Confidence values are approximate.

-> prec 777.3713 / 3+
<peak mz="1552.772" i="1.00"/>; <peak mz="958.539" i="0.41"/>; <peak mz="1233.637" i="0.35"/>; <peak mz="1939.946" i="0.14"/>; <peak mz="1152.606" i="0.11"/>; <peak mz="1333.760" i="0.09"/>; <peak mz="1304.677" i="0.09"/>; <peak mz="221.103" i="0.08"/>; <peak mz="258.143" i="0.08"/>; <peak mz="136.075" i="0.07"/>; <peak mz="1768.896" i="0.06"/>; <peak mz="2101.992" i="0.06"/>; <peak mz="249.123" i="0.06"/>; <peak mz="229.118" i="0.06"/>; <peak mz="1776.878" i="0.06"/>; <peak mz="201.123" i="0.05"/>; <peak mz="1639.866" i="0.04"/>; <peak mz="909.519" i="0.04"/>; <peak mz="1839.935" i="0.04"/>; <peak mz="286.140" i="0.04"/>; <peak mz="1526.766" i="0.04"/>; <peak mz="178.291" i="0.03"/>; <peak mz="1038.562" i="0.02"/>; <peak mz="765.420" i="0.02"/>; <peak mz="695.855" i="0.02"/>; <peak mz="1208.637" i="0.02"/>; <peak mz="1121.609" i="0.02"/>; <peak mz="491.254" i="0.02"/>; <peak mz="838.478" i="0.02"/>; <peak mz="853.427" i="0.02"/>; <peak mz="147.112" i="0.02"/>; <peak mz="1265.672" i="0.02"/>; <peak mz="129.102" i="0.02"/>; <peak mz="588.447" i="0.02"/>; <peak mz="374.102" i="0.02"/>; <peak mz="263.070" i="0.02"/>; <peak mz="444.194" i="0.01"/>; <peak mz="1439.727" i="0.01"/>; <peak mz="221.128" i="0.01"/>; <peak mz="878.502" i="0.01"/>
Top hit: VEDM[Oxidation]AELTC[Carbamidomethyl]LNEAS[Formyl]VLHNLK, probability 80%; alternatively something unlisted, probability 20%
Identified fragments:
<peak mz="1552.772" i="1.00"/> <none>; <peak mz="958.539" i="0.41"/> <none>; <peak mz="1233.637" i="0.35"/> <none>; <peak mz="1939.946" i="0.14"/> <none>; <peak mz="1152.606" i="0.11"/> <y10>; <peak mz="1333.760" i="0.09"/> <none>; <peak mz="1304.677" i="0.09"/> <none>; <peak mz="221.103" i="0.08"/> <none>; <peak mz="258.143" i="0.08"/> <none>; <peak mz="136.075" i="0.07"/> <none>; <peak mz="1768.896" i="0.06"/> <y15>; <peak mz="2101.992" i="0.06"/> <y18>; <peak mz="249.123" i="0.06"/> <none>; <peak mz="229.118" i="0.06"/> <b2>; <peak mz="1776.878" i="0.06"/> <none>; <peak mz="201.123" i="0.05"/> <a2>; <peak mz="1639.866" i="0.04"/> <y14>; <peak mz="909.519" i="0.04"/> <y8>; <peak mz="1839.935" i="0.04"/> <y16>; <peak mz="286.140" i="0.04"/> <none>; <peak mz="1526.766" i="0.04"/> <y13>; <peak mz="178.291" i="0.03"/> <none>; <peak mz="1038.562" i="0.02"/> <y9>; <peak mz="765.420" i="0.02"/> <none>; <peak mz="695.855" i="0.02"/> <none>; <peak mz="1208.637" i="0.02"/> <none>; <peak mz="1121.609" i="0.02"/> <none>; <peak mz="491.254" i="0.02"/> <none>; <peak mz="838.478" i="0.02"/> <y7>; <peak mz="853.427" i="0.02"/> <none>; <peak mz="147.112" i="0.02"/> <y1>; <peak mz="1265.672" i="0.02"/> <none>; <peak mz="129.102" i="0.02"/> <y1-18>; <peak mz="588.447" i="0.02"/> <none>; <peak mz="374.102" i="0.02"/> <none>; <peak mz="263.070" i="0.02"/> <none>; <peak mz="444.194" i="0.01"/> <none>; <peak mz="1439.727" i="0.01"/> <none>; <peak mz="221.128" i="0.01"/> <none>; <peak mz="878.502" i="0.01"/> <none>

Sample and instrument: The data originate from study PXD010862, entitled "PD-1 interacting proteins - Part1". Origin (species): Mus musculus. Experimental condition: material: CD4+ effector T cells; extract: Strep-Tactin affinity purification of PD-1 complexes. The proteins had been digested by trypsin. For these measurements the instrument was Orbitrap Fusion Lumos. Peaks come from MaxQuant's processed lists, in which most multiply charged fragments are given as 1+.